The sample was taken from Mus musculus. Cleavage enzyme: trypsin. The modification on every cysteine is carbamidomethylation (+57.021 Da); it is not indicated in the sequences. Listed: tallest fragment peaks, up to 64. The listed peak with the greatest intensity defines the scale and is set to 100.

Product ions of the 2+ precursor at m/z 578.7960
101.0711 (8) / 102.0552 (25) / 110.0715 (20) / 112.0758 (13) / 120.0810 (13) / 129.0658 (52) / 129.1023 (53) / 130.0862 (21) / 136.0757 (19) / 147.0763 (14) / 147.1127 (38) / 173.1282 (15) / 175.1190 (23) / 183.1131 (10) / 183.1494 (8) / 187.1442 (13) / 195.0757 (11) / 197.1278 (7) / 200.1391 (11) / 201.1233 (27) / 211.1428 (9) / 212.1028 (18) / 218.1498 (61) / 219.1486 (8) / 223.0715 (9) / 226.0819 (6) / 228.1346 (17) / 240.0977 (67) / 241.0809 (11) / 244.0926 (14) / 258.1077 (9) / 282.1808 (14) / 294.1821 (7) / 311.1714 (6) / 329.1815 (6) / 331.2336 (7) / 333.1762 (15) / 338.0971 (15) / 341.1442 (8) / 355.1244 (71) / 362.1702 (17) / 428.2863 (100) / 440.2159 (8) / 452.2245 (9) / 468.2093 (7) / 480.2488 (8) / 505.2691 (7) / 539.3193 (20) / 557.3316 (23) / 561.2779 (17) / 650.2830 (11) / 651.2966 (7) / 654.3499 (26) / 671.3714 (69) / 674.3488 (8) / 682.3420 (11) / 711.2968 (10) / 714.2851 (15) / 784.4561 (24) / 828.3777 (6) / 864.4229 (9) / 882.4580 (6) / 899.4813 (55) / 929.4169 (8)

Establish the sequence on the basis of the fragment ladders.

The uncharged mass of the precursor at m/z 578.7960 (2+) is 1155.577 Da.

We read the y series from the C-terminus, starting from water plus a proton (19.018):
y1 147.1127: +128.0949 = K
y2 218.1498: +71.0371 = A
y3 331.2336: +113.0838 = L/I
y4 428.2863: +97.0527 = P
y5 557.3316: +129.0453 = E
y6 671.3714: +114.0398 = N
y7 784.4561: +113.0847 = L/I
y8 899.4813: +115.0252 = D
Last y -> MH+ (whole peptide): 257.10 = a gap that could be A + W, or E + Q

Partial sequence: [gap 257.10]DLNEPLAK. Leu and Ile weigh the same, so both are written L.

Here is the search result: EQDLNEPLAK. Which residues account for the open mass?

The gap of 257.10 is EQ, calculated 257.101.
The peptide's calculated mass is 1155.577 Da.

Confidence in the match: 99%
Annotation: {"imm Q": 101.0711, "a1": 102.0552, "y1-18": 129.1023, "y1-17": 130.0862, "y1": 147.1127, "int PL-28": 183.1494, "y2-18": 200.1391, "y2-17": 201.1233, "int PL": 211.1428, "y2": 218.1498, "int LN": 228.1346, "b2-18": 240.0977, "b2-17": 241.0809, "int QD": 244.0926, "b2": 258.1077, "int PLA": 282.1808, "y3": 331.2336, "int NEP": 341.1442, "b3-18": 355.1244, "y4": 428.2863, "b4-18": 468.2093, "y9-18(2+)": 505.2691, "y5-18": 539.3193, "y5": 557.3316, "y6-17": 654.3499, "y6": 671.3714, "b6-18": 711.2968, "y7": 784.4561, "y8-17": 882.4580, "y8": 899.4813}